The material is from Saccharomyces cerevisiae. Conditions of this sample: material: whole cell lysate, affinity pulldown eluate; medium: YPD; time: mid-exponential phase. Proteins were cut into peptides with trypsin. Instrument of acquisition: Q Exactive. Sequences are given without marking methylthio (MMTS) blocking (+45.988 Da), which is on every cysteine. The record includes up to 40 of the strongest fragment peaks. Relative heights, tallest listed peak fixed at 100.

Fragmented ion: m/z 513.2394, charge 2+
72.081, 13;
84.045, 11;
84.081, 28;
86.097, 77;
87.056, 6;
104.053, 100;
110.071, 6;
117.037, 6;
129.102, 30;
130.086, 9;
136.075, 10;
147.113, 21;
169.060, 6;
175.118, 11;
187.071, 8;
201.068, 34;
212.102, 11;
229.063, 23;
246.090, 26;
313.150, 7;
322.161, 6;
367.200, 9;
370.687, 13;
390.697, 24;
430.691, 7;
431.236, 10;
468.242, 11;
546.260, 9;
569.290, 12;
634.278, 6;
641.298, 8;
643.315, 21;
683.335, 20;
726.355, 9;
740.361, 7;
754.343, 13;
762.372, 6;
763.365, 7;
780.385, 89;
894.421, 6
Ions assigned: y1 +K = 147.11, y3 +GY = 367.20, y4 +T = 468.24, y5 +T = 569.29, y6 +N = 683.34, y7 +P = 780.39, y7++ = 390.70, y8 +N = 894.42, b2 +MN = 246.09, y1-H2O = 129.10, y1-NH3 = 130.09, y7-H2O = 762.37, y7-NH3 = 763.37, b2-NH3 = 229.06, NP internal = 212.10, PNT internal = 313.15, PNTTGY internal = 634.28, imm. K-NH3 = 84.08, imm. N = 87.06, imm. M = 104.05, imm. Y = 136.08
Proposed peptide: MNPNTTGYK (0.99)
Modifications: none
Chemical formula: C43H68N12O15S
Calculated monoisotopic mass: 1024.4648 Da
Mass error: -0.5 ppm
Explained intensity: 63%
Cleavages seen: 7 of 8
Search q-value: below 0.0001
Source protein: tRNA (guanine(26)-N(2))-dimethyltransferase, mitochondrial (TRM1, P15565)
Taxon: Saccharomyces cerevisiae
Precursor neutral mass: 1024.464 Da
Residues whose order the peaks leave open: G7-Y8